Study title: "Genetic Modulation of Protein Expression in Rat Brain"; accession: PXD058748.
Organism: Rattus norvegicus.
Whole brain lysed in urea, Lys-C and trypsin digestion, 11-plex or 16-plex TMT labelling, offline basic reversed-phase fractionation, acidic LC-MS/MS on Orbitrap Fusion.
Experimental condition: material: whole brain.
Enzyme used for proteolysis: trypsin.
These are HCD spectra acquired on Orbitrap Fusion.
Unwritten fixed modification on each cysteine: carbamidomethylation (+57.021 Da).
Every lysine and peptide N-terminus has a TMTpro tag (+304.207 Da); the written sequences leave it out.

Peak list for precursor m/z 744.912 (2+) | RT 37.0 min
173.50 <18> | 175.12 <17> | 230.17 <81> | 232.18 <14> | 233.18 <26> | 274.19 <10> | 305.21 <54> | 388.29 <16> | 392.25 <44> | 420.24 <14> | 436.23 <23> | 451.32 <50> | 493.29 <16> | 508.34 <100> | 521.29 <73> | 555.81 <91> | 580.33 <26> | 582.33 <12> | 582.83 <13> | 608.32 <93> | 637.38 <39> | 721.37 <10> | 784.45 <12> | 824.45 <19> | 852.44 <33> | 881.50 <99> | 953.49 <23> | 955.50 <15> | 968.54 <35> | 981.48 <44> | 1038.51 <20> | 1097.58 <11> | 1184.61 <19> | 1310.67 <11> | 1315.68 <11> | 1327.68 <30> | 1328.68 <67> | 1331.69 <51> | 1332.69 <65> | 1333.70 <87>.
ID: SESPFEGK (confidence 99%)
Monoisotopic mass: 1487.8117 Da | Explained intensity: 53% | Bond coverage: 7 of 7 | From protein: Microtubule-associated protein 1B (Map1b, P15205) | Protein positions: 1418-1425
Peaks accounted for: y2+ = 508.34, y5+ = 881.50, b3+ = 608.32, b2+ = 521.29, intact tag = 305.21, y1+ = 451.32, b1+ = 392.25, b6+ = 981.48, y3+ = 637.38, y6+ = 968.54, b5+ = 852.44, a3+ = 580.33, a6+ = 953.49, b7+ = 1038.51, a5+ = 824.45, a2+ = 493.29, y4+ = 784.45, y7+ = 1097.58